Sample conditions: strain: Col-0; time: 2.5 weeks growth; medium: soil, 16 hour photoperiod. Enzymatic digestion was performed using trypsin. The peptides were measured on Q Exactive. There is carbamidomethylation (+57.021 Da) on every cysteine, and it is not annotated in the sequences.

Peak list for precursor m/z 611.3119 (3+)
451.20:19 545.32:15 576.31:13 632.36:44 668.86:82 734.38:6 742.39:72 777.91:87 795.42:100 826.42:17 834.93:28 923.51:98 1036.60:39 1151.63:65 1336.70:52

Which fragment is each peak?
545.32 = y4; 632.36 = y5 +S; 795.42 = y6 +Y; 923.51 = y7 +K; 1036.60 = y8 +I; 1151.63 = y9 +D; 576.31 = y9^2; 1336.70 = y11 +GQ; 668.86 = y11^2; 742.39 = y12^2 +F; 777.91 = y13^2 +A; 834.93 = y14^2 +N; 826.42 = y14-NH3^2

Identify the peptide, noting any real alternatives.
YNAFGQDIKYSWLAR
ID confidence: firm, 99%

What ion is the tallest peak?
m/z 795.42: y6, the last 6 residues (YSWLAR), charge 1+.

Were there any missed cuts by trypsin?
1 altogether: after K9.

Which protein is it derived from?
Polyketide cyclase/dehydrase and lipid transport superfamily protein (At1g02475, Q94K52), residues 128 to 142 (shared; other genes: 3).

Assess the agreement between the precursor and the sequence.
m/z calculated: 611.3090. Resulting error: +4.7 ppm.